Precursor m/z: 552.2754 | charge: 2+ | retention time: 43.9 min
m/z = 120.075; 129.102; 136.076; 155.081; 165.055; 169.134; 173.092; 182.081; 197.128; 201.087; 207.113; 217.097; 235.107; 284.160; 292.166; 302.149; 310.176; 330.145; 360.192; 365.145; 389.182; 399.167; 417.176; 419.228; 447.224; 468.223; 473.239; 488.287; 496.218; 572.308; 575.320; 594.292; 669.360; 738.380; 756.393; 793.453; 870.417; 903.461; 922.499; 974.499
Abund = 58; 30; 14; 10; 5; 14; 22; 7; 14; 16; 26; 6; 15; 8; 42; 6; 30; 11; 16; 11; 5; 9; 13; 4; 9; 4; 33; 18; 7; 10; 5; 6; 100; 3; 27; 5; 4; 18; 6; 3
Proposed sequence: EAFSPVYKY
Confidence: very strong, 99%
Chemical formula: C54H74N10O15 | Calculated mass: 1102.5335 Da | Precursor error: +2.5 ppm | Matched intensity: 73% | Bond coverage: 8 of 8 | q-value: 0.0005 | Precursor neutral mass: 1102.536 Da
Fragment matches: 669.360 [y5] | 292.166 [y2-H2O] | 473.239 [y3] | 310.176 [y2] | 756.393 [y6] | 207.113 [FS-CO internal] | 173.092 [a2] | 488.287 [PVYK internal] | 903.461 [y7] | 360.192 [PVY internal] | 201.087 [b2] | 235.107 [FS internal] | 136.076 [immonium Y] | 169.134 [PV-CO internal] | 197.128 [PV internal] | 417.176 [b4-H2O] | 330.145 [b3-H2O] | 572.308 [y4] | 447.224 [SPVY internal] | 284.160 [SPV internal] | 182.081 [y1] | 217.097 [FS-H2O internal] | 738.380 [y6-H2O] | 974.499 [y8]

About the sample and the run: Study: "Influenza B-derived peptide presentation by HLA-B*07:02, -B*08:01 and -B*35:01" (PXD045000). The sample was obtained from Homo sapiens. Sample conditions: strain: C1R.B*35:01; material: B-lymphoblastoid cells; genotype: transfected with HLA-B*35:01; treatment: uninfected; extract: HLA class I peptides immunopurified with W6/32 antibody; fraction: pool 7. Note that the peptides were measured with no protease digestion. Acquisition instrument: Q Exactive.